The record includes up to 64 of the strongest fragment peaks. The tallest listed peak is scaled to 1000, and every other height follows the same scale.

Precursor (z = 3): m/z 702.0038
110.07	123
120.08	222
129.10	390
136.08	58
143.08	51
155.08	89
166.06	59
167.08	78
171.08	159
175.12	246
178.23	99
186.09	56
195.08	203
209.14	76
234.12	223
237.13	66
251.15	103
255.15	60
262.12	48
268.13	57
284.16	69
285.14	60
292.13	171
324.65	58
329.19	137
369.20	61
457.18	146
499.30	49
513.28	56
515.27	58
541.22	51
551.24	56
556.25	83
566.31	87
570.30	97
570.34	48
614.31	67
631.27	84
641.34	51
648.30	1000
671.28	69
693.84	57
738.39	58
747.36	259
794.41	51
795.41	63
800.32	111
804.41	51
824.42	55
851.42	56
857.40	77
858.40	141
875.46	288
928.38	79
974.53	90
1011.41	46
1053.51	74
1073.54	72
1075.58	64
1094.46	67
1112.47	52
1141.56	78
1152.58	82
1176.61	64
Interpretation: [Carbamidomethyl]-DFHVDEQTTVKVPMMNR
Assignment confidence: 0.40
Other candidates: DFH[Carbamidomethyl]VDEQTTVKVPMMNR [0.30]
Localization is not certain.
Precursor neutral mass: 2102.990 Da
What each peak is, taking the likeliest candidate:
175.12  y1
551.24  y4
648.30  y5
324.65  y5^2+
747.36  y6
875.46  y7
974.53  y8
1075.58  y9
1176.61  y10
824.42  y14^2+
457.18  b3
556.25  b4
671.28  b5
800.32  b6
928.38  b7
631.27  y5-NH3
1011.41  b8-H2O
1112.47  b9-H2O
292.13  a2
209.14  int(HV-CO)
237.13  int(HV)
285.14  int(FH)
110.07  imm(H)
120.08  imm(F)

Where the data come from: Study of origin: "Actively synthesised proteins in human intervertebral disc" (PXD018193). The sample analysed here came from Homo sapiens. Sample details: material: nucleus pulposus; clinical group: adolescent idiopathic scoliosis (young, non-degenerated); treatment: ex vivo explant culture with heavy arginine and lysine in hypoxia (1% oxygen); time: 7 days; medium: arginine- and lysine-free alpha-MEM with 10% dialysed FBS, Arg6 and Lys4. Proteolysis was carried out with trypsin. MS/MS on Orbitrap Fusion Lumos, fragmentation by HCD.